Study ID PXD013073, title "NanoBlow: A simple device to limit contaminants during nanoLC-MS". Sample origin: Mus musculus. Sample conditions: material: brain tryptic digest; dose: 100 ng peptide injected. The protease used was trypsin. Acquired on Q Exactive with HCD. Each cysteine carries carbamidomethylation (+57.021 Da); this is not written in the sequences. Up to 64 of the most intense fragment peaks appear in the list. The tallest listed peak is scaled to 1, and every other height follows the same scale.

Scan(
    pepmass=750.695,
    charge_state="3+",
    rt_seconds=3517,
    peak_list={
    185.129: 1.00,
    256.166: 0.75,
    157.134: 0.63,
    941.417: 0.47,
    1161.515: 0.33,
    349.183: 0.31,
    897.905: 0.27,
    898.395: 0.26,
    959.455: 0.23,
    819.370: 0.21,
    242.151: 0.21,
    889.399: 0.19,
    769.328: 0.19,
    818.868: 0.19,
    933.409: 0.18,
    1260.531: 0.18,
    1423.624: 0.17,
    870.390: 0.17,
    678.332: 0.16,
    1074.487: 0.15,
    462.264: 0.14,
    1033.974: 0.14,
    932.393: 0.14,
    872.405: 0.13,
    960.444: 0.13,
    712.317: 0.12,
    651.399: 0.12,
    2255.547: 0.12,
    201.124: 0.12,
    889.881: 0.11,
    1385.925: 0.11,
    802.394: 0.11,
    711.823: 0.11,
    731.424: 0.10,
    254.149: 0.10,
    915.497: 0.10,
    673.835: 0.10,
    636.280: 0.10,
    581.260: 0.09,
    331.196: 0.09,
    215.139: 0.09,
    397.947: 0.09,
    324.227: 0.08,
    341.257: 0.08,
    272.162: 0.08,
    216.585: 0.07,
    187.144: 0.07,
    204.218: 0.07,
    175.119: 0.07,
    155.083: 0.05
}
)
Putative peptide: ALALSGTVDNFSDSGHSEISSR (confident, 99%)
Molecular formula: C93H148N28O37
Bonds covered: 14 of 21
Protein: Rap guanine nucleotide exchange factor 2 (Rapgef2, Q8CHG7)
Residues: 1129-1150
Species: Mus musculus
Neutral mass: 2249.063 Da
Peptide ends: one end was not made by the enzyme
Stretches of unproven order: A1-L2, G6-T7, N10-F11, S14-H16, S17-E18
Fragment assignments: 157.134: a2; 175.119: y1; 185.129: b2; 201.124: int. LS; 254.149: int. ALS-H2O; 256.166: b3; 272.162: int. ALS; 349.183: y3; 462.264: y4; 581.260: y11++; 678.332: y6; 711.823: y13++; 769.328: y14++; 818.868: y15++; 819.370: y15++ M+1; 889.399: y17-NH3++; 897.905: y17++; 941.417: y18++; 959.455: y9; 1074.487: y10; 1161.515: y11